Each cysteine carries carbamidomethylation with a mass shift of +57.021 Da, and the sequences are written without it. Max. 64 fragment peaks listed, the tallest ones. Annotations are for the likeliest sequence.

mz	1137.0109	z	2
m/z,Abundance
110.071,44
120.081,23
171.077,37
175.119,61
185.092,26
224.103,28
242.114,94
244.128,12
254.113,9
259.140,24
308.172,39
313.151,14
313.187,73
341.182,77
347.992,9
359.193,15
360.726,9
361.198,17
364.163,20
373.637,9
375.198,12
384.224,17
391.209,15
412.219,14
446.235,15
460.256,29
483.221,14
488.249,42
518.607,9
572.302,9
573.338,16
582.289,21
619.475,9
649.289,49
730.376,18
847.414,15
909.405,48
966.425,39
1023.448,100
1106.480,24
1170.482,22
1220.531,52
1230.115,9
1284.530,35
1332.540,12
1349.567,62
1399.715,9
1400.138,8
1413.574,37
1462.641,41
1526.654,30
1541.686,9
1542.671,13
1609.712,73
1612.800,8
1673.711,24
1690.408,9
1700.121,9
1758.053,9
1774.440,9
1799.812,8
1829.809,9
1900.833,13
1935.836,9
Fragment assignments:
m/z 120.081: F immonium
m/z 171.077: b2-18
m/z 175.119: y1
m/z 242.114: b3-18
m/z 244.128: int. SGV
m/z 313.151: int. APSG
m/z 341.182: int. PSGV
m/z 361.198: y2
m/z 483.221: b6-18
m/z 488.249: int. PSGVF
m/z 582.289: b7-18
m/z 649.289: y4
m/z 909.405: y6
m/z 966.425: y7
m/z 1023.448: y8
m/z 1106.480: y9-64
m/z 1170.482: y9
m/z 1220.531: y10-64
m/z 1284.530: y10
m/z 1349.567: y11-64
m/z 1413.574: y11
m/z 1526.654: y12
m/z 1673.711: y13
m/z 1829.809: y15
Assignment: TSAPSGVFLENM(ox)GGPYCQWR
Posterior probability: 0.99
Molecular formula: C99H145N27O31S2 | Calculated mass: 2272.0041 Da | Intensity explained: 56% | Backbone bonds with an ion: 12 of 19 | Source protein: Contactin-associated protein 1 (CNTNAP1, P78357) | Stretches of unproven order: T1-S5, G6-V7, P15-Y16, C17-Q18

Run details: The sample material stems from Homo sapiens. Recorded for this sample: clinical group: histologically normal; time: adult; material: frontal cortex; extract: SDS-PAGE gel protein fractionation; method: gel fractionation, LTQ Orbitrap Elite; fraction: 04. Digestion protease: trypsin. Fragmentation used: HCD.